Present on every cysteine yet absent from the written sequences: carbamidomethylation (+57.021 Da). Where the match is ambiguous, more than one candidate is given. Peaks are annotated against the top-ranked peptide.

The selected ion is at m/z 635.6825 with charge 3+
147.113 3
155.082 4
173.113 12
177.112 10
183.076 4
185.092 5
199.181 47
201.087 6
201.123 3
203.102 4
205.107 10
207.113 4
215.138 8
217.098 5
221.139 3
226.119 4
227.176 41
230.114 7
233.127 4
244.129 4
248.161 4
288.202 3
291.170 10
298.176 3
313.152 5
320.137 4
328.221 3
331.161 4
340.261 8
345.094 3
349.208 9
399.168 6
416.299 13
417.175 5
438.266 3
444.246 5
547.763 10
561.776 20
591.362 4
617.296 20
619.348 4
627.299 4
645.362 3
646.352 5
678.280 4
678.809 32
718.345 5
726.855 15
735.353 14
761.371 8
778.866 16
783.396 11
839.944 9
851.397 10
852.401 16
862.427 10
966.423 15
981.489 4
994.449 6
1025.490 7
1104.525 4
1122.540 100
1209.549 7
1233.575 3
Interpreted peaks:
mz,ion
147.113,y1 +K
416.299,y3 +IR
646.352,y5 +DD
862.427,y7 +TD
1025.490,y8 +Y
1122.540,y9 +P
561.776,y9++
726.855,y12++ +TTQ
783.396,y13++ +I
839.944,y14++ +I
227.176,b2 +LL
340.261,b3 +I
1104.525,y9-H2O
1233.575,y10-NH3
617.296,y10-NH3++
718.345,y12-NH3++
199.181,a2
185.092,int(TT-H2O)
203.102,int(TT)
215.138,int(IT)
226.119,int(QP)
230.114,int(TQ)
313.152,int(TTQ-H2O)
328.221,int(IIT)
331.161,int(TTQ)
444.246,int(ITTQ)
Peptide call: LLIITTQPYTDDDIRK
ID confidence: 0.99
Chemical formula: C85H141N21O28; Error: +0.1 ppm; Explained intensity: 57%; Bonds covered: 9 of 15; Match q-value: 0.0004; Residues whose order the peaks leave open: T5-Q7, T10-D11, I14-R15

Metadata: Derived from Arabidopsis thaliana. enzyme=trypsin.